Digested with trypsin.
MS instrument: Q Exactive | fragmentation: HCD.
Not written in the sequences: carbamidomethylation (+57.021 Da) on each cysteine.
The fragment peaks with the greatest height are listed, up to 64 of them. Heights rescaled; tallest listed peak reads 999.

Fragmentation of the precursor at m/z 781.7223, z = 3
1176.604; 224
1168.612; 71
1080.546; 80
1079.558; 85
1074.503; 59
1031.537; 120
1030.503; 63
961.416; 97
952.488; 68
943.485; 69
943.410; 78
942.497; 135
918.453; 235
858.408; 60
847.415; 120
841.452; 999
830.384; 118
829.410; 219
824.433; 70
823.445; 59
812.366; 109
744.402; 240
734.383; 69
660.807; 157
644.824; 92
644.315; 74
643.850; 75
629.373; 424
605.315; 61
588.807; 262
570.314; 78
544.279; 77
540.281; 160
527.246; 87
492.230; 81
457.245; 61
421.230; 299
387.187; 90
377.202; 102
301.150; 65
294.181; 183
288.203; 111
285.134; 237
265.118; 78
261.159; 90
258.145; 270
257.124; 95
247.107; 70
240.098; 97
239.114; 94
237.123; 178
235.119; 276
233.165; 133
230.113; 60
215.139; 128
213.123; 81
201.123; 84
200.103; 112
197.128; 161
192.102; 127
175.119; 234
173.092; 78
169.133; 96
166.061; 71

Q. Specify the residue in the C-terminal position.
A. R (arginine).

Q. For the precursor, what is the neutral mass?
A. 2342.145 Da [(m/z − 1.00728) × 3].

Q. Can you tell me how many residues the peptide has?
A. The peptide is 21 residues long.

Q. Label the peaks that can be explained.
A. 175.119: y1, 288.203: y2, 629.373: y5, 744.402: y6, 841.452: y7, 421.230: y7^2, 1168.612: y10, 285.134: b2, 830.384: b8, 961.416: b9, 1074.503: b10, 824.433: y7-NH3, 952.488: y8-NH3, 1080.546: y9-NH3, 812.366: b8-H2O, 943.410: b9-H2O, 230.113: int TAG, 301.150: int QTA

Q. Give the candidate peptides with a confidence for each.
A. FHTQTAGSMLTAQQPN[+0.9840]NNIIR
Confidence: 0.90
Next best: FHTQTAGSMLTAQQPNNN[+0.9840]IIR [0.05]

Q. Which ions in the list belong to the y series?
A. y1, y2, y5, y6, y7 and y10.